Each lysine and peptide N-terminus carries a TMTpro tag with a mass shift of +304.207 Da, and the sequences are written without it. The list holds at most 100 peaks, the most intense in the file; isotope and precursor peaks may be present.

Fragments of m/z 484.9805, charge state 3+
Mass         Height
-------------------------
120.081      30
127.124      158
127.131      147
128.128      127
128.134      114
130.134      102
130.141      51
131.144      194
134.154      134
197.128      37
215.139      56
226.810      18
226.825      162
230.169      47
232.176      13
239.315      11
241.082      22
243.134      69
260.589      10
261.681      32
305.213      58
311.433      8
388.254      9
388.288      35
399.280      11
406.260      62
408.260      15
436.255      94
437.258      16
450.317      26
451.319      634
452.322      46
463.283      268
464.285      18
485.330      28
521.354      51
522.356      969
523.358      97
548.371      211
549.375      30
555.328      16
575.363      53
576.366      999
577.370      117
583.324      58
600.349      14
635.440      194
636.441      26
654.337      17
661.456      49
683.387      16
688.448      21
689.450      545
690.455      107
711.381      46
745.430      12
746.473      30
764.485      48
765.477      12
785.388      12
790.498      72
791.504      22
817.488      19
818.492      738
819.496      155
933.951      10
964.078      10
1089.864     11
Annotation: 127.124: reporter ion | 127.131: reporter ion | 128.128: reporter ion | 128.134: reporter ion | 130.134: reporter ion | 130.141: reporter ion | 131.144: reporter ion | 134.154: reporter ion | 215.139: internal LE-CO | 243.134: internal LE | 261.681: y2++ | 305.213: whole tag | 406.260: b1 | 451.319: y1 | 452.322: y1 isotope | 463.283: b2 | 464.285: b2 isotope | 522.356: y2 | 523.358: y2 isotope | 548.371: a3 | 549.375: a3 isotope | 576.366: b3 | 577.370: b3 isotope | 635.440: y3 | 636.441: y3 isotope | 661.456: a4 | 689.450: b4 | 690.455: b4 isotope | 746.473: y4-H2O | 764.485: y4 | 790.498: a5 | 791.504: a5 isotope | 818.492: b5 | 819.496: b5 isotope
Shortlist:
1) TGLLEIAK | 0.75
2) TGLLELAK | 0.25
Mass alone cannot separate the I and L versions.
Observed mass: 1451.920 Da

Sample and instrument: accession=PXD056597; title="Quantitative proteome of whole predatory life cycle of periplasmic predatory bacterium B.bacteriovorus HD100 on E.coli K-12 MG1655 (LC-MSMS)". In terms of species, the sample is from Bdellovibrio bacteriovorus HD100. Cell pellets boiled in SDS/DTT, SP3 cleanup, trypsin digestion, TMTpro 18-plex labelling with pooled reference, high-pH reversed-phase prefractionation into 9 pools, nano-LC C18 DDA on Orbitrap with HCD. Sample details: strain: HD100 and K-12 MG1655; material: cell pellet; genotype: wild type; medium: Ca/HEPES buffer. The protein sample was treated with trypsin for digestion. Data were collected on Orbitrap Fusion Lumos.